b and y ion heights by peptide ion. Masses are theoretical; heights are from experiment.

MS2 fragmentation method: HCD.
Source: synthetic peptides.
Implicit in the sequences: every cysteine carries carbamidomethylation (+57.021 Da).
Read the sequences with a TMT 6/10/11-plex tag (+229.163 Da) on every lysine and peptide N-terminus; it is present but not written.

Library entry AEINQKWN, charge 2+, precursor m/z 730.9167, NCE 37
1160.626 | 11 [y7]
1031.583 | 17 [y6]
918.500 | 25 [y5]
804.457 | 10 [y4]
785.435 | 31 [b5]
676.398 | 20 [y3]
664.890 | 67 [b7++]
657.377 | 29 [b4]
571.850 | 100 [b6++]
543.334 | 27 [b3]
430.250 | 81 [b2]
301.207 | 34 [b1]

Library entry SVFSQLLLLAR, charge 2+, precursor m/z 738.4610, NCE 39
1301.803 | 18 [b10]
1230.766 | 11 [b9]
1159.720 | 31 [y10]
1117.682 | 32 [b8]
1060.651 | 56 [y9]
1004.598 | 66 [b7]
913.583 | 43 [y8]
891.514 | 82 [b6]
826.551 | 17 [y7]
778.430 | 93 [b5]
698.492 | 14 [y6]
650.371 | 25 [b4]
585.408 | 13 [y5]
563.339 | 38 [b3]
472.324 | 10 [y4]
416.271 | 61 [b2]
359.240 | 13 [y3]
317.202 | 74 [b1]
246.156 | 19 [y2]
175.119 | 100 [y1]

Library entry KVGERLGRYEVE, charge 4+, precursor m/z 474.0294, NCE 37
865.441 | 28 [y7]
752.357 | 19 [y6]
653.841 | 22 [y11++]
604.307 | 11 [y10++]
599.887 | 8 [b7++]
549.663 | 31 [b10+++]
511.275 | 31 [y8++]
506.649 | 8 [b9+++]
452.294 | 25 [b8+++]
436.784 | 56 [b4++]
400.261 | 11 [b7+++]
372.263 | 25 [b3++]
343.752 | 11 [b2++]
343.559 | 33 [b5+++]
294.218 | 25 [b1++]
247.129 | 25 [y2]
148.060 | 100 [y1]

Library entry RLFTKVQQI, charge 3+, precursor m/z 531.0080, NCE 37
1205.745 | 2 [y8]
1092.661 | 4 [y7]
945.593 | 4 [y6]
844.545 | 6 [y5]
747.471 | 10 [b4]
730.461 | 27 [b8++]
666.432 | 100 [b7++]
646.424 | 6 [b3]
602.403 | 73 [b6++]
552.868 | 60 [b5++]
473.300 | 6 [y6++]
388.219 | 6 [y3]
386.271 | 15 [b1]
374.239 | 6 [b4++]
323.716 | 6 [b3++]
260.160 | 23 [y2]
250.181 | 8 [b2++]
193.639 | 31 [b1++]
132.102 | 38 [y1]